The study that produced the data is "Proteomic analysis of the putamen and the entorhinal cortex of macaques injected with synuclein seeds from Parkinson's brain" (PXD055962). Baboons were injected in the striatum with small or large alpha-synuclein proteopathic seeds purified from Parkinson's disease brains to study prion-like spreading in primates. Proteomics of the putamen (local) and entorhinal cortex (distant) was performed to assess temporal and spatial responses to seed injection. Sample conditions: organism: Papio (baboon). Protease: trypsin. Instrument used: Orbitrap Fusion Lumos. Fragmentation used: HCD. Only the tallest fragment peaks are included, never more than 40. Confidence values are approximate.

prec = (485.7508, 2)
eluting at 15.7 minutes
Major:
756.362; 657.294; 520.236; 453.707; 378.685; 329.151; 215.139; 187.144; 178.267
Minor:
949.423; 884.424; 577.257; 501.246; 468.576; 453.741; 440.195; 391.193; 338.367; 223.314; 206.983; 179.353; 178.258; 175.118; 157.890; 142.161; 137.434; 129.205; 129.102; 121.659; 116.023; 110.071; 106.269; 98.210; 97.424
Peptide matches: {"TIVHESER": "99%"}
Modifications: none
Elemental formula: C40H67N13O15
Error: -0.9 ppm
Bonds covered: 5 of 7
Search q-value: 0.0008
Protein match: COP9 signalosome complex subunit 4 (COPS4, A0A2I3N8E6)
Protein positions: 215-222
Observed mass: 969.487 Da
Peak annotations: 110.071 -> imm. H | 175.118 -> y1 | 187.144 -> a2 | 215.139 -> b2 | 329.151 -> y5^2 | 378.685 -> y6^2 | 391.193 -> y3 | 520.236 -> y4 | 657.294 -> y5 | 756.362 -> y6